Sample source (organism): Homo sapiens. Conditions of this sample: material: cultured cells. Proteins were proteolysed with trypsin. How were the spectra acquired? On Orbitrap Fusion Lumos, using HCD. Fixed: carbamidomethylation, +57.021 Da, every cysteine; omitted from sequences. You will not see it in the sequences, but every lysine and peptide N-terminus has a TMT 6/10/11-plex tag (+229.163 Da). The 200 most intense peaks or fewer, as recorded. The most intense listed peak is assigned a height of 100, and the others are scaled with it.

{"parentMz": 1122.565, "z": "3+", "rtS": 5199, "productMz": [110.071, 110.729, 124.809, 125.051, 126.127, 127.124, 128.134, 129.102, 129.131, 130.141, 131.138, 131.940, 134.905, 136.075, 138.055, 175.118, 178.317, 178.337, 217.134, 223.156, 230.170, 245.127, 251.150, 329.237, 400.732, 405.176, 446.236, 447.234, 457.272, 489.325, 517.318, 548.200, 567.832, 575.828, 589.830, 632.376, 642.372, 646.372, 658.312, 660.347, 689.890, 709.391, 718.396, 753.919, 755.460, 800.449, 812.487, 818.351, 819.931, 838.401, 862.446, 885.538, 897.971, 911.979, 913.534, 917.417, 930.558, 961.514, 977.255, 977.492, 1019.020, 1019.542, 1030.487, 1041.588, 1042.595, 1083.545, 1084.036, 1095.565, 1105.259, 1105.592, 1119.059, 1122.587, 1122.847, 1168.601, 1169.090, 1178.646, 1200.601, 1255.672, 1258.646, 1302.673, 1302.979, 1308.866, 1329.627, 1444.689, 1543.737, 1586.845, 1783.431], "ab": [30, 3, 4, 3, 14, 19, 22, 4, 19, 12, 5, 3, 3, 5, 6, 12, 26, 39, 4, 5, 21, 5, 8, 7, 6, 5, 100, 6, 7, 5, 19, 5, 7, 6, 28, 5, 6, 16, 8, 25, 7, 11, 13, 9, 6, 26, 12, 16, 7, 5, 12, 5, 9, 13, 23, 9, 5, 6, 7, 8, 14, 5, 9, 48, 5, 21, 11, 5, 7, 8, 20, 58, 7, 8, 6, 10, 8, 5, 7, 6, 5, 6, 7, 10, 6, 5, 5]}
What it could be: {"VSTPWLQHLSGACGVVDEAVLVCPDPSSR": 0.99}
PTMs: only the fixed ones
Cleavages seen: 22 of 28
Source protein: ER membrane protein complex subunit 1 (EMC1, Q8N766)
Species: Homo sapiens
Residues the ladder does not order: S2-T3, P4-W5, C13-G14, P24-D25, P26-S28
Annotation: immonium H at 110.071, tag reporter at 126.127, tag reporter at 127.124, tag reporter at 128.134, tag reporter at 129.131, tag reporter at 130.141, tag reporter at 131.138, y1 at 175.118, int HL-CO at 223.156, whole tag at 230.170, y2-NH3 at 245.127, int HL at 251.150, b1 at 329.237, y4 at 446.236, a3 at 489.325, b3 at 517.318, b8^2 at 589.830, b9^2 at 646.372, y6 at 658.312, b10^2 at 689.890, b11-H2O^2 at 709.391, b11^2 at 718.396, b12^2 at 753.919, b5 at 800.449, y7 at 818.351, b14^2 at 862.446, a6 at 885.538, b15^2 at 911.979, b6 at 913.534, y8 at 917.417, b16^2 at 961.514, b17^2 at 1019.020, y9 at 1030.487, b7 at 1041.588, b7 iso1 at 1042.595, b18^2 at 1083.545, b19^2 at 1119.059, b20^2 at 1168.601, b8 at 1178.646, y11 at 1200.601, y12 at 1329.627, y13 at 1444.689, y14 at 1543.737